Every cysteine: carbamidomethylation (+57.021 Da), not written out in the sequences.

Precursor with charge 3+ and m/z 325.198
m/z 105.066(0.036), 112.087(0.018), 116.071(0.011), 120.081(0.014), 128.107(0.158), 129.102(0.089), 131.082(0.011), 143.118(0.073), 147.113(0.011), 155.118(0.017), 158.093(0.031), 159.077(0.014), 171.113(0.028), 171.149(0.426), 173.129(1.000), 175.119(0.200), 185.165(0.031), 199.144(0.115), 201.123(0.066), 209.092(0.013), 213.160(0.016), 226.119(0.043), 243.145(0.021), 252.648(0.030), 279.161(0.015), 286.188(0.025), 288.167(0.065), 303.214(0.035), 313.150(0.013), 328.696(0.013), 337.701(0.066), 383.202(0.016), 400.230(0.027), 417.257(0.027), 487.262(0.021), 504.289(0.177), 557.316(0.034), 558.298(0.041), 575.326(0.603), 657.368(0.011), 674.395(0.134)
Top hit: SIVVASNKR
Estimated confidence: firm
Formula: C41H76N14O13; Neutral mass: 972.572 Da; Termini: one end was not made by the enzyme; Order not shown by the fragments: S1-I2
Marked peaks: a2 173.129 | y5 575.326 | int. VV-CO 171.149 | y1 175.119 | y4 504.289 | y6 674.395 | int. VV 199.144 | int. VA-CO 143.118 | y6++ 337.701 | b2 201.123 | y5++ 288.167 | y5-NH3 558.298 | y2 303.214 | y5-H2O 557.316 | y1-NH3 158.093 | int. IV-CO 185.165 | y4++ 252.648 | int. VA 171.113 | y3 417.257 | y2-NH3 286.188 | y4-NH3 487.262 | int. NK 243.145 | immonium R-NH3 112.087 | int. IV 213.160 | y5-H2O++ 279.161 | int. AS 159.077 | y6-H2O++ 328.696 | int. AS-CO 131.082 | y6-NH3 657.368

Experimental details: The sample comes from Rattus norvegicus. Conditions of this sample: method: nanoLC-MS/MS, data-dependent acquisition, label-free. Protease used: trypsin.